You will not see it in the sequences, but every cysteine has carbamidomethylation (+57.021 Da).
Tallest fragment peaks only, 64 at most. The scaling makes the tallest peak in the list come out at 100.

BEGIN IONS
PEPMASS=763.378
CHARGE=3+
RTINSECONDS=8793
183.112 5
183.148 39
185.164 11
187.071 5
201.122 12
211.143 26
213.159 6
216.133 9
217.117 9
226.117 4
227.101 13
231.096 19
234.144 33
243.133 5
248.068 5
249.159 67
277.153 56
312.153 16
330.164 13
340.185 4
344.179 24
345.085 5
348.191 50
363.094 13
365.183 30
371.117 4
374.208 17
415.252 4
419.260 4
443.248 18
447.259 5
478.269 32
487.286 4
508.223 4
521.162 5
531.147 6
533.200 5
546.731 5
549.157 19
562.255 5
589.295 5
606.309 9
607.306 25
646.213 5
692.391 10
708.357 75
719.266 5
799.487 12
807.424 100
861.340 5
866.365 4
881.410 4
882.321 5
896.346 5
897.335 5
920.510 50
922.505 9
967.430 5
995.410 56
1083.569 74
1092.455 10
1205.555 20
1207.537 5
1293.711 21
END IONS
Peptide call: LYAVCSDGEPIYIVTELMSK [confident, 99%]
PTMs: only the fixed ones
Molecular formula: C102H162N22O33S2
Share of listed intensity explained: 87%
Backbone bonds with an ion: 14 of 19
Protein's organism: Mytilus edulis
Measured neutral mass: 2287.112 Da
Residues the ladder does not order: L1-Y2, C5-G8, S19-K20
Matched peaks: {"y2": 234.144, "y3": 365.183, "y4": 478.269, "y5": 607.306, "y6": 708.357, "y7": 807.424, "y8": 920.510, "y9": 1083.569, "y11": 1293.711, "b2": 277.153, "b3": 348.191, "b4": 447.259, "b8": 866.365, "b9": 995.410, "b10": 1092.455, "b11": 1205.555, "y2-18": 216.133, "y2-17": 217.117, "y5-18": 589.295, "a2": 249.159, "internal-VT-18": 183.112, "internal-PI-28": 183.148, "internal-IV-28": 185.164, "internal-GE": 187.071, "internal-VT": 201.122, "internal-PI": 211.143, "internal-IV": 213.159, "internal-EP": 227.101, "internal-TE": 231.096, "internal-EL": 243.133, "internal-CS": 248.068, "internal-VTE-18": 312.153, "internal-VTE": 330.164, "internal-EPI": 340.185, "internal-TEL": 344.179, "internal-CSD-18": 345.085, "internal-CSD": 363.094, "internal-PIY": 374.208, "internal-IVTE": 443.248, "internal-PIYI": 487.286}

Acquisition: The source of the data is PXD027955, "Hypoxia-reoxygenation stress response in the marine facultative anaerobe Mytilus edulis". Derived from Mytilus edulis. Conditions of this sample: material: digestive gland mitochondria; extract: phosphoprotein enrichment; treatment: normoxic control. The proteins had been digested by trypsin. Spectra were acquired on Q Exactive.